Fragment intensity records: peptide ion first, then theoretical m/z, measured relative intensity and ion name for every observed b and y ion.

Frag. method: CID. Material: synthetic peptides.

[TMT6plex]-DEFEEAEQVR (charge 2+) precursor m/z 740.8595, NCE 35
274.187 4 y2
345.197 39 b1
366.188 1 y6²⁺
402.246 32 y3
430.709 2 y7²⁺
474.240 52 b2
504.243 2 y8²⁺
531.289 10 y4
568.765 5 y9²⁺
602.326 83 y5
621.308 47 b3
731.368 67 y6
750.351 56 b4
860.411 28 y7
879.393 100 b5
950.430 52 b6
1007.479 52 y8
1079.473 69 b7
1136.522 46 y9
1207.532 41 b8
1306.600 21 b9

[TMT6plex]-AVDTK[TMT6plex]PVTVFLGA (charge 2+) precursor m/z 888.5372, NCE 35
301.207 2 b1
400.276 2 b2
515.303 19 b3
535.834 2 b6²⁺
585.368 8 b7²⁺
616.350 1 b4
635.892 17 b8²⁺
685.426 43 b9²⁺
758.961 100 b10²⁺
803.466 4 y8
815.503 85 b11²⁺
844.013 34 b12²⁺
973.608 10 b5
1160.724 2 y9
1169.729 4 b7
1261.772 14 y10
1270.777 1 b8
1369.846 3 b9
1376.799 2 y11
1475.867 2 y12

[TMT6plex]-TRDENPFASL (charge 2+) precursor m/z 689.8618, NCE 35
219.134 2 y2
331.218 32 b1
423.219 14 b5²⁺
471.746 21 b6²⁺
487.319 2 b2
534.292 10 y5
545.280 67 b7²⁺
580.799 100 b8²⁺
602.346 24 b3
624.315 33 b9²⁺
648.335 2 y6
731.389 7 b4
777.378 2 y7
845.431 20 b5
1089.553 5 b7
1160.590 8 b8